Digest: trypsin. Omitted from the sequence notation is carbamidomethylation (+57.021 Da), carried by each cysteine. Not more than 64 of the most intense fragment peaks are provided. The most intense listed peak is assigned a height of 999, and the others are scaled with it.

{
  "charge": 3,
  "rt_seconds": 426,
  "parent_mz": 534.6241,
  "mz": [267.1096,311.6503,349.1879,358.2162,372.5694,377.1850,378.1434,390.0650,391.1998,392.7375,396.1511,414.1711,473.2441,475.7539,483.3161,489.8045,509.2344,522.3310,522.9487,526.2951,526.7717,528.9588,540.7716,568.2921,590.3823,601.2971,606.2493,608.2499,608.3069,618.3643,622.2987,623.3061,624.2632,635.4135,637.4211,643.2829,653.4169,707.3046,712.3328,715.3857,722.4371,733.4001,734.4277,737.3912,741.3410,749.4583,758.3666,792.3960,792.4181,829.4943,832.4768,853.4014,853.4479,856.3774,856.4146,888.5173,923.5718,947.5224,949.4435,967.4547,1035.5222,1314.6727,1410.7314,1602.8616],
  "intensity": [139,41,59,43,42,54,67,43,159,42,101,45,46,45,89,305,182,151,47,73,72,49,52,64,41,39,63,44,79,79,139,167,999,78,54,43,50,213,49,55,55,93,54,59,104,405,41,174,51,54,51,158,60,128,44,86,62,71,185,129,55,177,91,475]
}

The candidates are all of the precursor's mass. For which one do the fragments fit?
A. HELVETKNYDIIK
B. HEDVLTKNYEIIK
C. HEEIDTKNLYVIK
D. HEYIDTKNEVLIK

C fits best.

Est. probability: 99%
Fragment annotation:
267.1096 b2
378.1434 b3-H2O
391.1998 internal-NLY
396.1511 b3
489.8045 y8 2+
509.2344 b4
522.3310 y4
540.7716 b9 2+
606.2493 b5-H2O
622.2987 b10 2+
624.2632 b5
635.4135 y5
707.3046 b6-H2O
749.4583 y6
853.4014 b7
949.4435 b8-H2O
967.4547 b8